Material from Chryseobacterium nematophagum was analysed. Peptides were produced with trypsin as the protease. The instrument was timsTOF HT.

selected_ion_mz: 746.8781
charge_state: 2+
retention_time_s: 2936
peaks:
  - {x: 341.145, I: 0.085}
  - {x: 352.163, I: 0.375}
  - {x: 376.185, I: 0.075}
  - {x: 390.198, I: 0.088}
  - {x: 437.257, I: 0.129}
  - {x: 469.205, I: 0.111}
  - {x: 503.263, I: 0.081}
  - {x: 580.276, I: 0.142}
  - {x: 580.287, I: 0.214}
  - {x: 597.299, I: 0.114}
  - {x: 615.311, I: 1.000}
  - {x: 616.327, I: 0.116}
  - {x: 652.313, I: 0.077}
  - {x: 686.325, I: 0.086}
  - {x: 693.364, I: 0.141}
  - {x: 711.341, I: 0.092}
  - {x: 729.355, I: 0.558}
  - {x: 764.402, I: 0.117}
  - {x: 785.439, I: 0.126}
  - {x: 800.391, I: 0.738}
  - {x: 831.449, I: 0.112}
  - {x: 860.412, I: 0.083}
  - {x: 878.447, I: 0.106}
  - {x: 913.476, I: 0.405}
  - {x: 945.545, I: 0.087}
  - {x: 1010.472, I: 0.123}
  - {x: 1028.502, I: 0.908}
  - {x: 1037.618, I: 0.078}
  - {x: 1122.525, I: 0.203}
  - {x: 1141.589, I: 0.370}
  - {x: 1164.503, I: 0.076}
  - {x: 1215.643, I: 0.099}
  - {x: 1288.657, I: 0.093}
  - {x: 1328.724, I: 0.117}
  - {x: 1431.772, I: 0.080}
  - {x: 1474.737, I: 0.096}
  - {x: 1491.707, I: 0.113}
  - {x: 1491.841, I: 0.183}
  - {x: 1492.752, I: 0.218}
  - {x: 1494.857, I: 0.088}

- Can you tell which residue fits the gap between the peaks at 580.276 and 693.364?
  The gap amounts to 113.088; the matching residue is leucine or isoleucine (L/I) at residue mass 113.084.

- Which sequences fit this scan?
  {"FGFIDLANPQDQK": "99%"}

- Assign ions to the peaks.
  int PQD (341.145), b(3) (352.163), int FID (376.185), y(3) (390.198), int PQDQ (469.205), b(5) (580.276), y(5)-H2O (597.299), y(5) (615.311), b(6) (693.364), y(6)-H2O (711.341), y(6) (729.355), b(7) (764.402), y(7) (800.391), b(8) (878.447), y(8) (913.476), y(9) (1028.502), y(10) (1141.589), y(11) (1288.657), parent (1492.752)

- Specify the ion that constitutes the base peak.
  Assignment for m/z 615.311: y(5), i.e. the last 5 residues (PQDQK), charge 1+.

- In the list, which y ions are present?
  y3, y5, y6, y7, y8, y9, y10 and y11.

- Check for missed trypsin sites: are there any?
  No missed cleavages.